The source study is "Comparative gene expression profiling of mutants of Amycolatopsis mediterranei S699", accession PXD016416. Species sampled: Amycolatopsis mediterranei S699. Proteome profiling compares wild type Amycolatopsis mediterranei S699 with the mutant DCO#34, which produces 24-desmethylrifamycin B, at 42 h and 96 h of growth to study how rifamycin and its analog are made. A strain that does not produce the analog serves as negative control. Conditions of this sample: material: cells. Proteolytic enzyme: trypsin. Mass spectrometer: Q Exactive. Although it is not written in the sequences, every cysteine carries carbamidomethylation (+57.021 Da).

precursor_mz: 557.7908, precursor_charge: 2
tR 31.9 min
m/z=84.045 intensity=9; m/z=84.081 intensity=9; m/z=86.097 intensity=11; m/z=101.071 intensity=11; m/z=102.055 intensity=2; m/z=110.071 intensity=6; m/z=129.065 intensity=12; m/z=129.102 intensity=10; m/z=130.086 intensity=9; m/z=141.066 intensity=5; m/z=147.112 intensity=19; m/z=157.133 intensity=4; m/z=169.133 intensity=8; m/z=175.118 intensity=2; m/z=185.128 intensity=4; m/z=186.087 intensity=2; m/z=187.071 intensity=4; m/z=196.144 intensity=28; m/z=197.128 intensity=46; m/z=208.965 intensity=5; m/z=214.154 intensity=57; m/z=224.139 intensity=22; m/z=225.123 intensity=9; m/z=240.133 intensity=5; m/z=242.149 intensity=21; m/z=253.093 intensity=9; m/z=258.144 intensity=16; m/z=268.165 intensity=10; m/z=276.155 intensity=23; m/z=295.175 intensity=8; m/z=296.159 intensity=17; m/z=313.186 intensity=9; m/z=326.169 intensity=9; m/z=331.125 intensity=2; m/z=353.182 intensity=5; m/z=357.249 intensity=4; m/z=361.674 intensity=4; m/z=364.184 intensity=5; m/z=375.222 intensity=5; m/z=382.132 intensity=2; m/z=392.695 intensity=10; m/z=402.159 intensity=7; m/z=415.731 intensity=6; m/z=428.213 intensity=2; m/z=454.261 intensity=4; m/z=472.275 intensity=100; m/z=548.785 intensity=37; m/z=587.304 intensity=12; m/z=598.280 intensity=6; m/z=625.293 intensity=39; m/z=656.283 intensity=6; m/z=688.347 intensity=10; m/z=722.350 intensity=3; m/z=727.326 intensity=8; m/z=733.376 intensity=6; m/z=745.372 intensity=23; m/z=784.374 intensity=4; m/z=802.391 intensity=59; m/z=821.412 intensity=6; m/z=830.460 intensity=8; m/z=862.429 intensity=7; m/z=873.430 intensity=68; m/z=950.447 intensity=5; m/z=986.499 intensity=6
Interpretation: QLAGGTDPVEK - 0.99
Theoretical neutral mass: 1113.5666 Da
Bonds covered: 9 of 10
From protein: Nucleoside diphosphate kinase (ndk, A0A9R0P2Y8)
Protein's organism: Amycolatopsis mediterranei
Neutral mass: 1113.567 Da
Peak assignments: 472.275 is y4+; 873.430 is y9+; 802.391 is y8+; 214.154 is a2+; 197.128 is int PV; 625.293 is b7-H2O+; 548.785 is precursor-H2O++; 276.155 is y2+; 745.372 is y7+; 224.139 is b2-H2O+; 242.149 is b2+; 147.112 is y1+; 296.159 is b3-NH3+; 258.144 is y2-H2O+; 129.065 is int AG; 587.304 is y5+; 86.097 is imm(L/I); 101.071 is a1+; 392.695 is y8-H2O++; 129.102 is y1-H2O+; 688.347 is y6+; 326.169 is int PVE; 225.123 is b2-NH3+; 84.081 is imm(K-NH3); 84.045 is imm(E-H2O); 130.086 is y1-NH3+; 313.186 is b3+; 169.133 is int PV-CO; 295.175 is b3-H2O+; 821.412 is b9-H2O+; 364.184 is y7-H2O++; 353.182 is b4-NH3+; 375.222 is y3+; 950.447 is b10-H2O+; 784.374 is y8-H2O+; 454.261 is y4-H2O+; 157.133 is int LA-CO; 185.128 is int LA; 722.350 is b8-H2O+; 331.125 is int GGTD; 102.055 is imm(E); 428.213 is y9-H2O++; 186.087 is int AGG